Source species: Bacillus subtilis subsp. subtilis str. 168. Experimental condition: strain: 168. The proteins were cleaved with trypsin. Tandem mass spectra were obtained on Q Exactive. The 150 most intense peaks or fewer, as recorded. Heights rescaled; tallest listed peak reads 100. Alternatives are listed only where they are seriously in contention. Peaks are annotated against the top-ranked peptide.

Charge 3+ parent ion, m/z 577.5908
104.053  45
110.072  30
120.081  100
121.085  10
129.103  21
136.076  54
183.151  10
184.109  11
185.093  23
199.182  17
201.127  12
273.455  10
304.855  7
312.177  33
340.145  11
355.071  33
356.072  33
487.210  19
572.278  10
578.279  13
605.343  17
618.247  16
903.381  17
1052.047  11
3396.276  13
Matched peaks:
y7	903.381
b3 +AHM	340.145
b4 +F	487.210
b5 +M	618.247
y1-H2O	129.103
imm M	104.053
imm H	110.072
imm F	120.081
imm Y	136.076
imm F iso1	121.085
What it could be: {"AHMFMLPDYDSFEK": 0.90}
Mods: none | Calculated monoisotopic mass: 1729.7480 Da | Intensity explained: 56% | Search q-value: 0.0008 | Source protein: CheY-P phosphatase CheC (cheC, P40403) | Position in protein: 187-200 | Species: Bacillus subtilis | Measured neutral mass: 1729.751 Da | Order taken from the database: A1-M3, L6-P7, D8-K14